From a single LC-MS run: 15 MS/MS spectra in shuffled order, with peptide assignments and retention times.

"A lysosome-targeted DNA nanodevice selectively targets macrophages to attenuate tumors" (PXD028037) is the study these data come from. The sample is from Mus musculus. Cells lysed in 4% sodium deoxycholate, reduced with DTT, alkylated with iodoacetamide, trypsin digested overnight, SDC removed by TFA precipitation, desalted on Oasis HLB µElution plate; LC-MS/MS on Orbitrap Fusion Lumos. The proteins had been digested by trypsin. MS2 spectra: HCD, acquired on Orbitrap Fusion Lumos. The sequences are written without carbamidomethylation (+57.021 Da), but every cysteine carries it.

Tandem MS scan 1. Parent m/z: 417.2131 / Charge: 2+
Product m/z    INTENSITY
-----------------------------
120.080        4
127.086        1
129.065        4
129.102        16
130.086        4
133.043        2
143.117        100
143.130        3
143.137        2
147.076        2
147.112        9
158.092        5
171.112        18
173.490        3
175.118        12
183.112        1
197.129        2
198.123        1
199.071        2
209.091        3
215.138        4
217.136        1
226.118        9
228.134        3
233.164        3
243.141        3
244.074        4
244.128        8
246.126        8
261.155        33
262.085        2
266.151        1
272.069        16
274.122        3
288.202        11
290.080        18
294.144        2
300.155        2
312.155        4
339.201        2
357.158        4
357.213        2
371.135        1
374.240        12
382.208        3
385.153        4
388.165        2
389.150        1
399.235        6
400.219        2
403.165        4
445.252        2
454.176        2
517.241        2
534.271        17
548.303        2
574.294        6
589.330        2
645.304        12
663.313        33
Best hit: GLECINK (prob. 99%)
Peak identities:
143.117  a2
261.155  y2
663.313  y5
290.080  int. EC
171.112  b2
534.271  y4
129.102  y1-H2O
272.069  int. EC-H2O
374.240  y3
645.304  y5-H2O
147.112  y1
244.128  y2-NH3
246.126  int. CI-CO
385.153  int. LEC-H2O
130.086  y1-NH3
403.165  int. LEC
274.122  int. CI
228.134  int. IN
388.165  int. CIN
357.213  y3-NH3
262.085  int. EC-CO
133.043  immonium C(cam)
517.241  y4-NH3
300.155  b3
Elution time: 35.2 minutes

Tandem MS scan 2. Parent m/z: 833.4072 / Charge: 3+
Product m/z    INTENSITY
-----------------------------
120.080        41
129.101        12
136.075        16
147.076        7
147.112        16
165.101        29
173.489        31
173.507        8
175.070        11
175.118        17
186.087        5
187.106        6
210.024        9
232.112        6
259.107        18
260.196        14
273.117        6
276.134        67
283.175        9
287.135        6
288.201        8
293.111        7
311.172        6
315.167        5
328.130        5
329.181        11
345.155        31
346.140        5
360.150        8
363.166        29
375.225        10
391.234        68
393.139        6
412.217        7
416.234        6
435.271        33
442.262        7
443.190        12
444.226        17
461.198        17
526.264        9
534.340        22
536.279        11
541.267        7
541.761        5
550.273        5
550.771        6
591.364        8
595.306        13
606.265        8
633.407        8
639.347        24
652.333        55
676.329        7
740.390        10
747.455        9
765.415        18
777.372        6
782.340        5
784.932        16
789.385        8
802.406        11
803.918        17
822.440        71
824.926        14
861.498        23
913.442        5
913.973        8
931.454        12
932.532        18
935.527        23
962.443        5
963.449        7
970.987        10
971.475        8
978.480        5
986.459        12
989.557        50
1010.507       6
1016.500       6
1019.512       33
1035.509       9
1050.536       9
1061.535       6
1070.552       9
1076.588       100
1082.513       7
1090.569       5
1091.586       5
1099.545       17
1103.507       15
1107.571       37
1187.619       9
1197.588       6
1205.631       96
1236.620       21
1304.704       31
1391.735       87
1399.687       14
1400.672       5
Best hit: SSGQTPGKENIYEGDLGLGGYDLK (prob. 99%)
Peak identities:
822.440  y8
652.333  y6
1107.571  y11
1019.512  y19²⁺
639.347  int. PGKENI
935.527  y9
1236.620  y12
765.415  y7
1099.545  b11
461.198  b5
136.075  immonium Y
147.112  y1
1399.687  y13
260.196  y2
595.306  y5
986.459  b10
129.101  y1-H2O
443.190  b5-H2O
175.070  b2
970.987  y18²⁺
375.225  y3
1050.536  y10
283.175  int. PGK
526.264  int. PGKEN
360.150  b4
147.076  a2
541.267  b11-H2O²⁺
1082.513  b11-NH3
412.217  int. PGKE
287.135  int. GQT
393.139  int. GGYD
1061.535  y20-NH3²⁺
550.771  b11²⁺+i
1010.507  y19-H2O²⁺
1197.588  y23-NH3²⁺
550.273  b11²⁺
782.340  b15²⁺
315.167  int. GKE
541.761  b11-NH3²⁺
Elution time: 111.0 minutes

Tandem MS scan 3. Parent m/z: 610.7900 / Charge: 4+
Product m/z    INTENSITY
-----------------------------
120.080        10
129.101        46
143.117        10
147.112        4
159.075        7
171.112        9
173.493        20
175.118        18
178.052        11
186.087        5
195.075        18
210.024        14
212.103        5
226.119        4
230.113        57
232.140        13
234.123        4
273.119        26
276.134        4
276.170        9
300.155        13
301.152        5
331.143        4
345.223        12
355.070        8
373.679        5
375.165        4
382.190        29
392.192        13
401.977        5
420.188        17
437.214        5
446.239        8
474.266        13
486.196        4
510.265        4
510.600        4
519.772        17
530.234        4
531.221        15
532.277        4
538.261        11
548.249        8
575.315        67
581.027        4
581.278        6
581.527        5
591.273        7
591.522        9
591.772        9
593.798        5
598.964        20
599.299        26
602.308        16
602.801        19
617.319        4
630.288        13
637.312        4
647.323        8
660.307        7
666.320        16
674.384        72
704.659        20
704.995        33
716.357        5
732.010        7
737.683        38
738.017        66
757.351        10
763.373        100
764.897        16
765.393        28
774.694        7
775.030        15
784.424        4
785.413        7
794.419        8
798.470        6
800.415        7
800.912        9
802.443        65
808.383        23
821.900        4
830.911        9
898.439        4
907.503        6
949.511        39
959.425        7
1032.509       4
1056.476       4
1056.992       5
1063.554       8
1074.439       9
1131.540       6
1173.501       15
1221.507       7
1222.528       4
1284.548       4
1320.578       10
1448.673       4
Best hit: TQVDSDLRNEEDFKPQTFDR (prob. 99%)
Peak identities:
763.373  y6
738.017  y18³⁺+i
230.113  b2
737.683  y18³⁺
704.995  y17³⁺+i
382.190  y6²⁺
273.119  y2-NH3
599.299  y14³⁺+i
598.964  y14³⁺
704.659  y17³⁺
175.118  y1
519.772  y8²⁺
420.188  y3-NH3
666.320  y5
538.261  y4
120.080  immonium F
446.239  y7²⁺
373.679  y6-NH3²⁺
212.103  b2-H2O
437.214  y3
1056.476  y17²⁺
637.312  y15³⁺
Probable co-eluting peptide: TGNFQVTELGR (2+, m/z 611.32): b2 159.075, y2 232.140, y3 345.223, y4 474.266, b5 548.249, y5 575.315, y6 674.384, y7 802.443, y8 949.511, y9 1063.554
Elution time: 82.4 minutes

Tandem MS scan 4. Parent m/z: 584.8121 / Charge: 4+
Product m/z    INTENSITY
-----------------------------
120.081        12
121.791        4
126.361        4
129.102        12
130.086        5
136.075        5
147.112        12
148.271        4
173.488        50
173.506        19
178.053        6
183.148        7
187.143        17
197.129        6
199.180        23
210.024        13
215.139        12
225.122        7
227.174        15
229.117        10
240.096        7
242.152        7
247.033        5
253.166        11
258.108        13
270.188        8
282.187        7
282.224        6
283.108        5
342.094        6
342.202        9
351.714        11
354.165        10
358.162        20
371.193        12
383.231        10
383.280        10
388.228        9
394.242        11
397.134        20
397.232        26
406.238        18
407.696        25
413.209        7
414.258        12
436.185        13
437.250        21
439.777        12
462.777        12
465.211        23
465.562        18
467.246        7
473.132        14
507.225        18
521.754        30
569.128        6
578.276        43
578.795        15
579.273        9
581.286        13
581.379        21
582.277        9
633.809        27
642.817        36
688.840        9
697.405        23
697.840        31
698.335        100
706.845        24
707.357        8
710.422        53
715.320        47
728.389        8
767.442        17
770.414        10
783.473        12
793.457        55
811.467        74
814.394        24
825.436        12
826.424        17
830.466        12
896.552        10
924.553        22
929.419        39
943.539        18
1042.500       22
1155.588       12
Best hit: LRLPTETLQELLDVHAACEK (prob. 99%)
Peak identities:
698.335  y12-NH3²⁺
811.467  b7
793.457  b7-H2O
710.422  b6
715.320  y6
929.419  y8
642.817  y11²⁺
697.840  y12-H2O²⁺
521.754  y9²⁺
633.809  y11-H2O²⁺
397.232  b7-H2O²⁺
407.696  y7²⁺
814.394  y7
706.845  y12²⁺
199.180  int. LL-CO
465.211  y8²⁺
1042.500  y9
924.553  b8
581.379  b5
358.162  y6²⁺
507.225  y4
406.238  b7²⁺
187.143  int. TL-CO
227.174  int. LL
258.108  int. QE
436.185  y3
783.473  a7
1155.588  y10
215.139  int. TL
371.193  int. LQE
147.112  y1
129.102  y1-H2O
462.777  b8²⁺
253.166  b2-NH3
383.280  b3
229.117  int. LD
896.552  a8
342.202  int. LLD
270.188  b2
242.152  int. LQ
282.187  b5-H2O²⁺
240.096  int. QE-H2O
197.129  int. TL-H2O
130.086  y1-NH3
Elution time: 152.1 minutes

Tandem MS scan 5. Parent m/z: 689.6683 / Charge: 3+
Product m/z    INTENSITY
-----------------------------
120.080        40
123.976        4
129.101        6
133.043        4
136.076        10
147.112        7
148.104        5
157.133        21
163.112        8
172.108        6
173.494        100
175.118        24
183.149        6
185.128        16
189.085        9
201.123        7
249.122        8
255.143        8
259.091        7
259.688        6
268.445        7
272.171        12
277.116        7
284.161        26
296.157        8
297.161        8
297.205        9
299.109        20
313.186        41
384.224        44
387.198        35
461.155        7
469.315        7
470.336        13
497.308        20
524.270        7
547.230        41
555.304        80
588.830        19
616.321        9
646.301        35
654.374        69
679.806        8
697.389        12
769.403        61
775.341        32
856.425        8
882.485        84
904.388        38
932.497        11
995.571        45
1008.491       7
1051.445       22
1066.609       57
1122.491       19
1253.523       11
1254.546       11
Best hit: STLVAGSVVMAFEEVCPDR (prob. 99%)
Peak identities:
547.230  y4
120.080  immonium F
904.388  y7
387.198  y3
646.301  y5
775.341  y6
284.161  b3-H2O
175.118  y1
1051.445  y8
1122.491  y9
697.389  b8-H2O
1253.523  y10
616.321  b7
189.085  b2
133.043  immonium C(cam)
Elution time: 165.7 minutes

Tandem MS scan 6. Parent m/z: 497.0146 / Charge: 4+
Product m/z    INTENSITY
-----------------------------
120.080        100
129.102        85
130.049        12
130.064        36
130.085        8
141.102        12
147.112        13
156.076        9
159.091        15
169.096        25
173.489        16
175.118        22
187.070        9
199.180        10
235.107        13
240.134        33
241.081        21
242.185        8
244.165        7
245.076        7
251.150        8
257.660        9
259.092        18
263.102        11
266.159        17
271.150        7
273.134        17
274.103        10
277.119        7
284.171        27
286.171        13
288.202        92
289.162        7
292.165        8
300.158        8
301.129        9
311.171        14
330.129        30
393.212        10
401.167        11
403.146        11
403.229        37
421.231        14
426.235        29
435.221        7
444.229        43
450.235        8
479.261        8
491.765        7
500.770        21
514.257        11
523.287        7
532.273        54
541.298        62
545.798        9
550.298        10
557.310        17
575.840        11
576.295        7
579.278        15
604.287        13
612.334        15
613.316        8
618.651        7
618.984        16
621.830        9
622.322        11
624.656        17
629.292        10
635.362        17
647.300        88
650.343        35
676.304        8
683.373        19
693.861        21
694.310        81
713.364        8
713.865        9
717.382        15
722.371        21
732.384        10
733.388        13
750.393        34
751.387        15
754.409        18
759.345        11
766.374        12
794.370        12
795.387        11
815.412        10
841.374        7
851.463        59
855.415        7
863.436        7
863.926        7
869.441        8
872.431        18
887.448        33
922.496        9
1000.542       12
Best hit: IKNWGSGEILHDTLHHK (prob. 99%)
Peak identities:
129.102  y1-H2O
444.229  y7²⁺
650.343  y11²⁺
750.393  y6
887.448  y7
284.171  y2
722.371  y13²⁺
500.770  y8²⁺
693.861  y12²⁺
872.431  b8
635.362  y5
624.656  y16³⁺
557.310  y9²⁺
266.159  y2-H2O
159.091  immonium W
421.231  y3
147.112  y1
1000.542  y8
732.384  y6-H2O
274.103  int. SGE
815.412  y14²⁺
621.830  y10²⁺
713.865  y13-NH3²⁺
713.364  y13-H2O²⁺
613.316  y10-NH3²⁺
479.261  int. ILHD
869.441  y7-H2O
300.158  int. GEI
130.085  y1-NH3
242.185  b2
491.765  y8-H2O²⁺
435.221  y7-H2O²⁺
863.926  y15-NH3²⁺
863.436  y15-H2O²⁺
Elution time: 64.5 minutes

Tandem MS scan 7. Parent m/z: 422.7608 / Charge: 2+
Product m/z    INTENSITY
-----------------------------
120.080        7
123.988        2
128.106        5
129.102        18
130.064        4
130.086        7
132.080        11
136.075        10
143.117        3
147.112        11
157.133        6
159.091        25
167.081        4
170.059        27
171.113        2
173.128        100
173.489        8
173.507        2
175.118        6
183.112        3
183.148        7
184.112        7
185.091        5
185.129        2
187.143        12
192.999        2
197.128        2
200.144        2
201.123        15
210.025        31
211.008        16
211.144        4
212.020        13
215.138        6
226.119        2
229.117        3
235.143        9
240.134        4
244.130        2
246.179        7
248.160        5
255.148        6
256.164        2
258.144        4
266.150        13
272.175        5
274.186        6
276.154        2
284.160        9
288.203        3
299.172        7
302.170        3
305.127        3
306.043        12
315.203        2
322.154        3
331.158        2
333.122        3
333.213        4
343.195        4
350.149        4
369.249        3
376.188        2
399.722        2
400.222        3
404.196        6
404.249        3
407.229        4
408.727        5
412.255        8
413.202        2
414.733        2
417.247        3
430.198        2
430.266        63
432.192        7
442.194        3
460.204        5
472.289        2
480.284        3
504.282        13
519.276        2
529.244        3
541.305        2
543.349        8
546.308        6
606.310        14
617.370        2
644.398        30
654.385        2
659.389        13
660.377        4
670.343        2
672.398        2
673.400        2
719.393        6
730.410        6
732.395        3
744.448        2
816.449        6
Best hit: SITLPSVK (prob. 99%)
Peak identities:
173.128  a2
430.266  y4
644.398  y6
129.102  y1-H2O
201.123  b2
147.112  y1
284.160  b3-H2O
412.255  y4-H2O
543.349  y5
246.179  y2
130.086  y1-NH3
272.175  y5²⁺
333.213  y3
183.112  b2-H2O
302.170  b3
315.203  y3-H2O
Elution time: 85.2 minutes

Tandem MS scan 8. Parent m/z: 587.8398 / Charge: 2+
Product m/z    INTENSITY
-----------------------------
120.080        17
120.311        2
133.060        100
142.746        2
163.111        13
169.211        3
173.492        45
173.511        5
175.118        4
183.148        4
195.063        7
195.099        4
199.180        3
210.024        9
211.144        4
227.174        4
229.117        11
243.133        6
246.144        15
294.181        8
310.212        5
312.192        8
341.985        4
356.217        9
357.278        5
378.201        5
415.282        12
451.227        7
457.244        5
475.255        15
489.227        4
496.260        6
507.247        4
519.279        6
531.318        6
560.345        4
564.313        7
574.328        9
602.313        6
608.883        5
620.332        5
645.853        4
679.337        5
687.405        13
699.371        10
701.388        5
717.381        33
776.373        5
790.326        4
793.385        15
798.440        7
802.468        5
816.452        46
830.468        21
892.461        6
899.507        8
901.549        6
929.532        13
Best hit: VPITYLELLN (prob. 99%)
Peak identities:
133.060  y1
816.452  b7
717.381  int. PITYLE
246.144  y2
475.255  int. PITY
687.405  b6
929.532  b8
229.117  y2-NH3
574.328  b5
356.217  int. LEL
294.181  int. PIT-H2O
312.192  int. PIT
798.440  b7-H2O
519.279  int. YLEL
378.201  int. ITY
310.212  b3
507.247  int. TYLE
Elution time: 171.9 minutes

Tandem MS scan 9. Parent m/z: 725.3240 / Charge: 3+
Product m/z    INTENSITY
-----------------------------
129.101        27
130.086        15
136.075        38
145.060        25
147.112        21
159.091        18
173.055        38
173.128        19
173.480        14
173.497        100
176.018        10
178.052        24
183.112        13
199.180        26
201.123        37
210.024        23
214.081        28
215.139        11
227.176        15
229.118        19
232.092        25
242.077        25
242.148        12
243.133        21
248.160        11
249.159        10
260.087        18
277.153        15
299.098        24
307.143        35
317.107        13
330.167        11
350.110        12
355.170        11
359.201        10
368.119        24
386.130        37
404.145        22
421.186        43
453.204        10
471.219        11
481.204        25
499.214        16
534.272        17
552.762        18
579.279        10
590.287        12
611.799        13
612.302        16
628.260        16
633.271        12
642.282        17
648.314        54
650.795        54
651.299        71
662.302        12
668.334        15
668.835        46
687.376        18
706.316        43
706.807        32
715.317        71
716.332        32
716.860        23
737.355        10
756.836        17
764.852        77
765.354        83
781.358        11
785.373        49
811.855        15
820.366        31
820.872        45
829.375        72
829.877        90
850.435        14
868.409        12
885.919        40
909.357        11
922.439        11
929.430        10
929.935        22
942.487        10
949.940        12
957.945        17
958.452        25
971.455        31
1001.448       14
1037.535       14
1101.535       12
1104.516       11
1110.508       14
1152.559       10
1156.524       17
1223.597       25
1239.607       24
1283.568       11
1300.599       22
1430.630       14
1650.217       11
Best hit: DGSGSIEVEGSGQWHNINCK (prob. 99%)
Peak identities:
829.877  y14²⁺+i
765.354  y13²⁺+i
764.852  y13²⁺
829.375  y14²⁺
715.317  y12²⁺
651.299  y11²⁺+i
648.314  y5
650.795  y11²⁺
785.373  y6
820.872  y14-NH3²⁺
706.316  y12-H2O²⁺
421.186  y3
885.919  y15²⁺
173.055  b2
386.130  b5-H2O
201.123  int. SI
307.143  y2
706.807  y12-NH3²⁺
820.366  y14-H2O²⁺
971.455  y7
129.101  y1-H2O
958.452  y17²⁺+i
242.077  b3-H2O
145.060  a2
232.092  a3
299.098  b4-H2O
404.145  b5
1300.599  y11
243.133  int. IE
147.112  y1
229.118  int. EV
173.128  int. SI-CO
159.091  immonium W
260.087  b3
534.272  y4
1156.524  y9
957.945  y17²⁺
642.282  y11-NH3²⁺
628.260  b7-H2O
499.214  b6-H2O
130.086  y1-NH3
811.855  b16-H2O²⁺
1001.448  y18²⁺
183.112  int. SI-H2O
317.107  b4
330.167  int. SIE
1283.568  y11-NH3
215.139  int. IE-CO
929.430  y16²⁺
Elution time: 75.9 minutes

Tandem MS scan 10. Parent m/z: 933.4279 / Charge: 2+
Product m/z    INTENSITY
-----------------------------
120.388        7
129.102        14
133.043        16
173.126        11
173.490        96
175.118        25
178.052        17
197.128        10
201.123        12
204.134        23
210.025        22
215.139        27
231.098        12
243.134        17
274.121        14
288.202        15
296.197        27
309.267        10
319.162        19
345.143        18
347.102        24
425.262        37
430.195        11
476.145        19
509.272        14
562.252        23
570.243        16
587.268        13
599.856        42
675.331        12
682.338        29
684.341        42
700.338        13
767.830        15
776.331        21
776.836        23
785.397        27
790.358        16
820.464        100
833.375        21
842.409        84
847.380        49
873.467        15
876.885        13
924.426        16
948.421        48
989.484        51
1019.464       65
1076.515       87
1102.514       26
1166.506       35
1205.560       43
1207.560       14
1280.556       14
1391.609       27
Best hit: EITENLM[Oxidation]ATGDLDQDGK (prob. 99%)
Peak identities:
1019.464  b9
847.380  b7
948.421  y9
1166.506  y11
682.338  b6-H2O
215.139  a2
204.134  y2
562.252  y5
319.162  y3
345.143  int. TEN
243.134  b2
924.426  p-H2O²⁺
790.358  y7
570.243  b5-NH3
129.102  y1-H2O
587.268  b5
700.338  b6
675.331  y6
430.195  y4-NH3
Elution time: 87.6 minutes

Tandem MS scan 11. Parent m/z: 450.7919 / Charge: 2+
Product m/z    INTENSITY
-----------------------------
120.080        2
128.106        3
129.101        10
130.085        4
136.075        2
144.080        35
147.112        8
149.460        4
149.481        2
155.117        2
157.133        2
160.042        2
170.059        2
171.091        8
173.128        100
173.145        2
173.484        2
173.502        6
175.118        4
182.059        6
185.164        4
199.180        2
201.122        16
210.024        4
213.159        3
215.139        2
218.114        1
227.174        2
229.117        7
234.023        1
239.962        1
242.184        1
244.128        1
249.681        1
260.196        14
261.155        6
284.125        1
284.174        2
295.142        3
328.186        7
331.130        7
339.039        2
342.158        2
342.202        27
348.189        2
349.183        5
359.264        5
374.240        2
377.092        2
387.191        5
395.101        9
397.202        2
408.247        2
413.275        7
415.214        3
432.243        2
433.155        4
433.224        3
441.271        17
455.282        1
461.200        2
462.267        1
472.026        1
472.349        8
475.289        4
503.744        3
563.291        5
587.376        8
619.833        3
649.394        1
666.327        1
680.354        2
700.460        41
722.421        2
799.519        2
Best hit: TVLDLVIK (prob. 99%)
Peak identities:
173.128  a2
700.460  y6
342.202  int. LDL
441.271  int. VLDL
201.122  b2
260.196  y2
129.101  y1-H2O
472.349  y4
587.376  y5
147.112  y1
229.117  int. LD
328.186  int. VLD
359.264  y3
185.164  int. VL-CO
130.085  y1-NH3
213.159  int. VL
799.519  y7
242.184  y2-H2O
Elution time: 127.2 minutes

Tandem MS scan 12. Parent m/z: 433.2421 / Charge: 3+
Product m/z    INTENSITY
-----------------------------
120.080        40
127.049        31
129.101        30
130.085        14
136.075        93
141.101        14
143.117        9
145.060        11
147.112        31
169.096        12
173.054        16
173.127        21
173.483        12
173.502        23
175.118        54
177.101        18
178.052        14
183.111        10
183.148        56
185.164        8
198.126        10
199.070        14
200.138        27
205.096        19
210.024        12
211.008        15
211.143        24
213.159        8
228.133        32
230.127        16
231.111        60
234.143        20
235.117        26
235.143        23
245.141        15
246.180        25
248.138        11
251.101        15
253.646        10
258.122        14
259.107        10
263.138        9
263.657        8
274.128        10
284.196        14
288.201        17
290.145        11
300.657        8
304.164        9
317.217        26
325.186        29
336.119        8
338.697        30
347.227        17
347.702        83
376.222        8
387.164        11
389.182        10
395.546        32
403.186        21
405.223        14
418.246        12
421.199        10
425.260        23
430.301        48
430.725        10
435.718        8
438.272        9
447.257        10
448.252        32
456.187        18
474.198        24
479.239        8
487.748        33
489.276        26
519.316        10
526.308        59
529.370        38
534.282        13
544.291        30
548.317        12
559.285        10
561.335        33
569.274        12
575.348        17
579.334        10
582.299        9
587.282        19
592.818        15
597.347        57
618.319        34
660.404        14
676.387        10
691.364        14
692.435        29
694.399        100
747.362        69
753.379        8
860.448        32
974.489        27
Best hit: LPLNIEEAKDR (prob. 99%)
Peak identities:
747.362  y6
183.148  a2
175.118  y1
618.319  y5
487.748  y8²⁺
395.546  y10³⁺
860.448  y7
544.291  y9²⁺
325.186  int. PLN
974.489  y8
489.276  y4
211.143  b2
245.141  y4²⁺
592.818  y10²⁺
418.246  y3
290.145  y2
430.725  y7²⁺
438.272  b4
300.657  y5-H2O²⁺
479.239  y8-NH3²⁺
Probable co-eluting peptide: GFVIATTR (2+, m/z 432.75): b2 205.096, b3 304.164, y4 448.252, y5 561.335, y6 660.404
Elution time: 71.9 minutes

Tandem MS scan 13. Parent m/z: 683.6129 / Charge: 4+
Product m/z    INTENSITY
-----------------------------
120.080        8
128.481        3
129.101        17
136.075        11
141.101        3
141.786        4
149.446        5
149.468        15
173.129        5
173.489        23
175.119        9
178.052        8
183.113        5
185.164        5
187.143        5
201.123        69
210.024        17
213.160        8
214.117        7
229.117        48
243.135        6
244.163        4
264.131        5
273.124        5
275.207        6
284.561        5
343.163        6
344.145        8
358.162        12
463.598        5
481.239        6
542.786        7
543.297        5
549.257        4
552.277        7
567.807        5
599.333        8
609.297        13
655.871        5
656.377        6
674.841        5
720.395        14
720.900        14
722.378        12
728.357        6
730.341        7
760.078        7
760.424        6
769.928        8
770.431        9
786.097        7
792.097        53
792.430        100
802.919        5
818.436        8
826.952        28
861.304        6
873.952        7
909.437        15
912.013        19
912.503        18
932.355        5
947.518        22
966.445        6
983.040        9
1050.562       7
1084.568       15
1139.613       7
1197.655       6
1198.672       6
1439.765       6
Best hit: DLEPPSQAAGINVEIIHSEASANLKK (prob. 99%)
Peak identities:
792.430  y23³⁺+i
201.123  a2
792.097  y23³⁺
229.117  b2
826.952  y15²⁺
947.518  y9
912.013  y17²⁺
129.101  y1-H2O
1084.568  y10
909.437  b9
720.900  y13²⁺+i
720.395  y13²⁺
358.162  b3
983.040  y19²⁺
770.431  y14²⁺+i
818.436  y15-NH3²⁺
599.333  y11²⁺
769.928  y14²⁺
552.277  b5
542.786  y10²⁺
214.117  int. NV
966.445  b10
243.135  int. LE
1197.655  y11
275.207  y2
656.377  y12²⁺+i
481.239  int. PPSQA
343.163  int. NVE
1439.765  y13
655.871  y12²⁺
Elution time: 116.9 minutes

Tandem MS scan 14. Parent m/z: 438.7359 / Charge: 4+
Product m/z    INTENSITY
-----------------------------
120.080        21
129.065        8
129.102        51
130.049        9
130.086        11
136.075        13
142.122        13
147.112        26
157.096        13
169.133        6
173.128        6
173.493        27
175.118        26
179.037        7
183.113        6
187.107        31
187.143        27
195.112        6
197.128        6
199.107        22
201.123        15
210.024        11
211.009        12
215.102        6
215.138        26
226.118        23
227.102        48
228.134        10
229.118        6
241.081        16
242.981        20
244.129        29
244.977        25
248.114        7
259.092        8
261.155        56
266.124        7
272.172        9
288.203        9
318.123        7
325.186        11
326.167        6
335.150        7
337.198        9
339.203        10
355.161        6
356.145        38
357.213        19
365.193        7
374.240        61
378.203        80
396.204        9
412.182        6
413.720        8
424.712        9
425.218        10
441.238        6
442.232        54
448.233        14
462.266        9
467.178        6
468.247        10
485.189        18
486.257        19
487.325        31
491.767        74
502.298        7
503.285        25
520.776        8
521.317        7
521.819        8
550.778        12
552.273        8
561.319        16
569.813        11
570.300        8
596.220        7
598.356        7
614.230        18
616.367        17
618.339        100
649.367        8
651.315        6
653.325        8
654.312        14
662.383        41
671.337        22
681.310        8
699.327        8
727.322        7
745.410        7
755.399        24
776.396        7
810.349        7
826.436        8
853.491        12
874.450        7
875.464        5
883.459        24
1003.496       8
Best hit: KDLEQGVVGAHGLLCR (prob. 99%)
Peak identities:
618.339  y5
378.203  y6²⁺
491.767  y9²⁺
442.232  y8²⁺
227.102  b2-NH3
244.129  b2
175.118  y1
755.399  y6
883.459  y8
226.118  b2-H2O
671.337  b6
357.213  b3
486.257  b4
561.319  y4
448.233  y3
654.312  b6-NH3
569.813  y11²⁺
339.203  b3-H2O
468.247  b4-H2O
228.134  int. VGA
413.720  y7²⁺
826.436  y7
653.325  b6-H2O
266.124  int. GAH
318.123  y2-NH3
335.150  y2
365.193  int. VGAH
Probable co-eluting peptide: LTPEEEEILNK (3+, m/z 438.90): y1 147.112, b2 215.138, y2 261.155, y3 374.240, b4 441.238, y4 487.325, y5 616.367, y6 745.410, y7 874.450, y8 1003.496
Elution time: 79.5 minutes

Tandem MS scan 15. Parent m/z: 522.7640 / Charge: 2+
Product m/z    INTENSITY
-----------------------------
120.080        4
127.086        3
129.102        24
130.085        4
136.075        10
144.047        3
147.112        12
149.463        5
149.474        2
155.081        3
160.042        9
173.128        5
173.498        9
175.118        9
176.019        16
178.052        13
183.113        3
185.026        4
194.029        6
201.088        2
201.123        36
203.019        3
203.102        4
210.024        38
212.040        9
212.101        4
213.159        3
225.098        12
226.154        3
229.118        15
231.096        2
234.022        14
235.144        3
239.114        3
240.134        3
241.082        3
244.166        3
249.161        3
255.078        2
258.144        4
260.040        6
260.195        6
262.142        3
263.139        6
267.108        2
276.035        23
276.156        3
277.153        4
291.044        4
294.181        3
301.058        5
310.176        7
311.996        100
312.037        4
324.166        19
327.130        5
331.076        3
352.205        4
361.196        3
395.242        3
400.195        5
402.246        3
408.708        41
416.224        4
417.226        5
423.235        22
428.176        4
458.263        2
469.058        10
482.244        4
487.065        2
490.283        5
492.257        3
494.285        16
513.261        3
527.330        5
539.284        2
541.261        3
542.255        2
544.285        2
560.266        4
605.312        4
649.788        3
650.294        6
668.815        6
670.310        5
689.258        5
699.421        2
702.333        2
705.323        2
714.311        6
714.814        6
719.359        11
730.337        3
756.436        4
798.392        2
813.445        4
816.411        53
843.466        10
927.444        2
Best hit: VEPNDTLEK (prob. 99%)
Peak identities:
816.411  y7
408.708  y7²⁺
201.123  a2
129.102  y1-H2O
229.118  b2
147.112  y1
719.359  y6
400.195  y7-NH3²⁺
327.130  int. PND
490.283  y4
130.085  y1-NH3
258.144  y2-H2O
428.176  int. PNDT
605.312  y5
541.261  int. PNDTL
276.156  y2
798.392  y7-H2O
927.444  y8-H2O
702.333  y6-NH3
Elution time: 34.5 minutes